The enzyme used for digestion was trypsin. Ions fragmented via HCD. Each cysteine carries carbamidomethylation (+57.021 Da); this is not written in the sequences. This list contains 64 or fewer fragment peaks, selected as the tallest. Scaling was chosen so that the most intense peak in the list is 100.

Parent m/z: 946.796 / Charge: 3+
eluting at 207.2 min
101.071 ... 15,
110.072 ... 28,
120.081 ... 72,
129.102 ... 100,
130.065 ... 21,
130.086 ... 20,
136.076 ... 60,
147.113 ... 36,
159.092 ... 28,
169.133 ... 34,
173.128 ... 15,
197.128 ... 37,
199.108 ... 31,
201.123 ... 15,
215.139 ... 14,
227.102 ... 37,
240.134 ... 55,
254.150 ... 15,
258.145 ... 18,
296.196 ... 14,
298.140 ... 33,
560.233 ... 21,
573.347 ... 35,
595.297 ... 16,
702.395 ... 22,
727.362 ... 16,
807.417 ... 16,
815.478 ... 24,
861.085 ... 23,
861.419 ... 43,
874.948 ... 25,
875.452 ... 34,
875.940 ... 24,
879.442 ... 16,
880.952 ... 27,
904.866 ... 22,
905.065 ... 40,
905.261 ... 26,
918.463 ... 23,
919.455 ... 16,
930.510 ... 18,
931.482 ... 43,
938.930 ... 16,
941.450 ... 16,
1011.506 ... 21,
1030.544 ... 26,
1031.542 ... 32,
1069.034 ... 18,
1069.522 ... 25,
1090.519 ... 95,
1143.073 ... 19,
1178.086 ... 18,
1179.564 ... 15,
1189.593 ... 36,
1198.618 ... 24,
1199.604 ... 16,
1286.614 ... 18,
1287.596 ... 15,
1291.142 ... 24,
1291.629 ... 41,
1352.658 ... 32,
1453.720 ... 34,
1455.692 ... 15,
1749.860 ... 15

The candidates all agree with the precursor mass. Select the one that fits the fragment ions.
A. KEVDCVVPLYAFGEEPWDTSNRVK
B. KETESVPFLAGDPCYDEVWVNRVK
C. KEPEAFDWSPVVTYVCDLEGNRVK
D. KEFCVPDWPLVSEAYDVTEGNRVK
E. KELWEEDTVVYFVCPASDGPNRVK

C
Matched ions (b and y): 3 for A, 5 for B, 19 for C, 5 for D and 3 for E.

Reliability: 99%
Ions assigned: 120.08: Imm-F, 129.10: y1-H2O, 130.09: y1-NH3, 136.08: Imm-Y, 147.11: y1, 159.09: Imm-W, 169.13: internal PV-CO, 173.13: internal VT-CO, 197.13: internal PV, 199.11: internal EP-CO, 201.12: internal VT, 227.10: internal EP, 240.13: b2-H2O, 258.15: b2, 296.20: internal PVV, 298.14: internal PEA, 560.23: internal PEAFD, 573.35: y5, 595.30: y10^2+, 702.40: y6, 727.36: y12^2+, 815.48: y7, 861.09: y22^3+, 861.42: y22^3+ isotope, 874.95: b15^2+, 875.45: b15^2+ isotope, 918.46: y16^2+, 930.51: y8, 1011.51: y17^2+, 1069.03: y18^2+, 1090.52: y9, 1178.09: y20^2+, 1189.59: y10, 1286.61: b11, 1291.14: y22^2+, 1352.66: y11, 1453.72: y12